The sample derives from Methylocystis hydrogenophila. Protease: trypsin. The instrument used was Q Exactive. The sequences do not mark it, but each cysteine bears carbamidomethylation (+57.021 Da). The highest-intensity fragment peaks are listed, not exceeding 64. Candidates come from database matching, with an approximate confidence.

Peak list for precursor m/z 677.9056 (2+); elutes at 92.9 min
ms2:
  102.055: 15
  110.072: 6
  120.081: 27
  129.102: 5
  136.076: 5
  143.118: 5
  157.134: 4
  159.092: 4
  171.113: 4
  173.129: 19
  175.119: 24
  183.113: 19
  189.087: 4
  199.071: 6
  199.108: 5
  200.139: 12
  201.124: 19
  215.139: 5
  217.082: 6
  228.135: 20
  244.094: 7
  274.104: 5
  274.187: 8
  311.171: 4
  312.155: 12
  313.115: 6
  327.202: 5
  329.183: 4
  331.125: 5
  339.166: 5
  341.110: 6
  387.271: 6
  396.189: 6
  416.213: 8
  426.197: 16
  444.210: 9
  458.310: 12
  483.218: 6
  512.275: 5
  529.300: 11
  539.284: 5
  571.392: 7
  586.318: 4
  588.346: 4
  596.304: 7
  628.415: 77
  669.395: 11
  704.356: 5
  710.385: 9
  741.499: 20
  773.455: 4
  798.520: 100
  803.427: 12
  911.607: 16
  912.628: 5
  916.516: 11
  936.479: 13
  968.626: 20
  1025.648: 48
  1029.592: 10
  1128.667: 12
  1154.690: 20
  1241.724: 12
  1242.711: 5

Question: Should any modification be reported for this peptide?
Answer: No modifications to list.

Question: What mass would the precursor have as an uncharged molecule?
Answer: Multiplying (m/z − 1.00728) by 2 gives a neutral mass of 1353.797 Da.

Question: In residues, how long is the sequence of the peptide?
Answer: Residue count: 14.

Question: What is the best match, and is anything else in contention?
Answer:
* LSEGGLGIGLALVR (0.99)

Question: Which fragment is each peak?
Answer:
175.12	y(1)
274.19	y(2)
387.27	y(3)
458.31	y(4)
571.39	y(5)
628.42	y(6)
741.50	y(7)
798.52	y(8)
911.61	y(9)
968.63	y(10)
1025.65	y(11)
1154.69	y(12)
1241.72	y(13)
201.12	b(2)
444.21	b(5)
183.11	b(2)-H2O
312.16	b(3)-H2O
426.20	b(5)-H2O
539.28	b(6)-H2O
596.30	b(7)-H2O
173.13	a(2)
416.21	a(5)
669.40	precursor-NH3 2+
143.12	internal GL-CO
171.11	internal GL
189.09	internal SE-CO
199.07	internal SE-H2O
217.08	internal SE
228.14	internal GGL
244.09	internal EGG
274.10	internal SEG
331.13	internal SEGG
102.06	imm(E)

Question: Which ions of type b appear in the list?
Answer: b2 and b5.

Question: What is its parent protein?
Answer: histidine kinase (F7D13_07275, A0ABX6EKB4, Methylocystis rosea), residues 1077 to 1090 (not unique: other genes encoding it, 1).

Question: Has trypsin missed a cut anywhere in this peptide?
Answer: None present.